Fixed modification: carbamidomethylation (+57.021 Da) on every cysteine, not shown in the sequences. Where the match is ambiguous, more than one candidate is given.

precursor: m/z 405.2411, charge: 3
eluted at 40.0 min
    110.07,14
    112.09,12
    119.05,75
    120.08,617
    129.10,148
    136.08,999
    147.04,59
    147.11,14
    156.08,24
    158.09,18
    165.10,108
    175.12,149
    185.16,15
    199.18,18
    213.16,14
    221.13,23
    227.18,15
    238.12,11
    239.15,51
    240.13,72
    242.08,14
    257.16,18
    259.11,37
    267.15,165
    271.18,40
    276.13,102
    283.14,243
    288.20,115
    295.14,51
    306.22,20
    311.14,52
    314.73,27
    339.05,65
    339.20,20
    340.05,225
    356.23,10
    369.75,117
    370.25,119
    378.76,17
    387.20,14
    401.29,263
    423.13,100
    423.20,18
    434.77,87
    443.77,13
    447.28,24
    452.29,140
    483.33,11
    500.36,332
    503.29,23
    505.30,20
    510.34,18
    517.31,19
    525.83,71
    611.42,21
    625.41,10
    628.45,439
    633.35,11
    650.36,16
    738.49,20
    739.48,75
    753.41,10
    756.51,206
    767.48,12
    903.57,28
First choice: YFFQKVILR (99%)
PTMs: none
Formula: C61H92N14O12
Monoisotopic mass: 1212.7019 Da
Precursor error: -0.4 ppm
Measured neutral mass: 1212.701 Da
Residues the ladder does not order: none
Annotation: Imm-Y (136.08), Imm-F (120.08), y5 (628.45), y4 (500.36), y3 (401.29), a2 (283.14), y6 (756.51), int(FF-CO) (267.15), y1 (175.12), y7++ (452.29), y6-NH3++ (370.25), y2 (288.20), int(FQ) (276.13), y6-NH3 (739.48), y8++ (525.83), b2 (311.14), int(FF) (295.14), y2-NH3 (271.18), y7 (903.57), y5++ (314.73), y5-NH3 (611.42), y5-NH3++ (306.22), y8-NH3++ (517.31), int(QK) (257.16), y1-NH3 (158.09), int(IL-CO) (199.18), int(FFQ) (423.20), y6++ (378.76), int(VI-CO) (185.16), int(IL) (227.18), int(VI) (213.16), y7-NH3++ (443.77), Imm-R-NH3 (112.09), y4-NH3 (483.33), int(QKV) (356.23)

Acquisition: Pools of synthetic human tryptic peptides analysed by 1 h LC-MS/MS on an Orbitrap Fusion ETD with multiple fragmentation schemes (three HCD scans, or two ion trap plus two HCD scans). Experimental condition: run type: standard. Fragment ions were generated by HCD. Origin: chemical peptide synthesis.